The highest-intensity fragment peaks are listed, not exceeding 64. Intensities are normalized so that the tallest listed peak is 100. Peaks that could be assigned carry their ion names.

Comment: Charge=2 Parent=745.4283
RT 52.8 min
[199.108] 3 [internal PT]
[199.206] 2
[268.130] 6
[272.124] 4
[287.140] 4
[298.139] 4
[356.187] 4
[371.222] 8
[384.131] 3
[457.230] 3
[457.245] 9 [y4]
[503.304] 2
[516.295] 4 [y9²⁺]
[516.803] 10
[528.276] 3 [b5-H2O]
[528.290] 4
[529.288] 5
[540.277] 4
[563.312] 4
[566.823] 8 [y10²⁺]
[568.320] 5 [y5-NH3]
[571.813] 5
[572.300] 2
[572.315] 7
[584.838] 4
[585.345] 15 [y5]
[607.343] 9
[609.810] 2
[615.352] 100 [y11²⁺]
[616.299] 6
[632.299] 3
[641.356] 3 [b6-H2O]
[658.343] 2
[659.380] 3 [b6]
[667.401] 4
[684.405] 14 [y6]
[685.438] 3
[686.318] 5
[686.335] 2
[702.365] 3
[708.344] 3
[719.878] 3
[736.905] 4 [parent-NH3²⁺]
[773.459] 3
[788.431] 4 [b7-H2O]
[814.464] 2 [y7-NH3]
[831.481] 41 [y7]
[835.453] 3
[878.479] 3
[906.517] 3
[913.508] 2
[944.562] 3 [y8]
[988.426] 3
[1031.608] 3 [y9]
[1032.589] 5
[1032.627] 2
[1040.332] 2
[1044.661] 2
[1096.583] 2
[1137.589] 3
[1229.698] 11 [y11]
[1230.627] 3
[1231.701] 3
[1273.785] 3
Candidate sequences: {"FIPTSIFVKPQGR": 0.99}
Mods: none; Molecular formula: C71H112N18O17; Precursor mass error: -2.2 ppm; Share of listed intensity explained: 58%; Taxon: Homo sapiens; Observed mass: 1488.842 Da

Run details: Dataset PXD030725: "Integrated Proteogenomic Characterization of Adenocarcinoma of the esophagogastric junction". The sample analysed here came from Homo sapiens. Sample conditions: material: esophagogastric junction tissue. Digestion protease: trypsin. The spectra were recorded on autoflex.